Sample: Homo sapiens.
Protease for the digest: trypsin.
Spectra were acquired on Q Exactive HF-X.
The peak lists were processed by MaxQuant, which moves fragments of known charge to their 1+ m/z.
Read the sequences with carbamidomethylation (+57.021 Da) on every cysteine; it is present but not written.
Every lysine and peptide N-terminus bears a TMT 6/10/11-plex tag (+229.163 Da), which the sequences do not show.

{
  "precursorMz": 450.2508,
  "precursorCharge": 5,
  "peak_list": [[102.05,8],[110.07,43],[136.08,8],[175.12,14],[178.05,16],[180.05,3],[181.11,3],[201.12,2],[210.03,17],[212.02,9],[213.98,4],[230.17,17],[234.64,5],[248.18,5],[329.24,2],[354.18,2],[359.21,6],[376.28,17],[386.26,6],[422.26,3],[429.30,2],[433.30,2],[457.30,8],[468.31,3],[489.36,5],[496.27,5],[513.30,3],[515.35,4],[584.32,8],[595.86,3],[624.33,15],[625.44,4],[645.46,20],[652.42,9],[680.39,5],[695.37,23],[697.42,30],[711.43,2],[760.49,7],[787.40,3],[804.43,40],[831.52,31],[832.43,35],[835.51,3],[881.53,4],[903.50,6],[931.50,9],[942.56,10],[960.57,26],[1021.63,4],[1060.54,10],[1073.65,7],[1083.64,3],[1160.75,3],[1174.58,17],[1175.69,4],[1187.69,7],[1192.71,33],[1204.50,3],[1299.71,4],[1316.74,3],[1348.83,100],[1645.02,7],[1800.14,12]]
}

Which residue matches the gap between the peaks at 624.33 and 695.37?
A gap of 71.04 fits alanine (A), residue mass 71.04.

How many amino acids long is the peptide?
Number of residues: 15.

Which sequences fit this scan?
1) EHQAHVENLEADIKR	99%

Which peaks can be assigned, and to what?
102.05 -> Imm-E | 110.07 -> Imm-H | 175.12 -> y1 | 230.17 -> cleaved tag | 354.18 -> b7+++ | 359.21 -> b1 | 496.27 -> b2 | 515.35 -> y2-NH3 | 624.33 -> b3 | 645.46 -> y3 | 695.37 -> b4 | 760.49 -> y4 | 804.43 -> a5 | 831.52 -> y5 | 832.43 -> b5 | 903.50 -> a6 | 931.50 -> b6 | 942.56 -> y6-H2O | 960.57 -> y6 | 1060.54 -> b7 | 1073.65 -> y7 | 1174.58 -> b8 | 1187.69 -> y8 | 1299.71 -> y9-NH3 | 1316.74 -> y9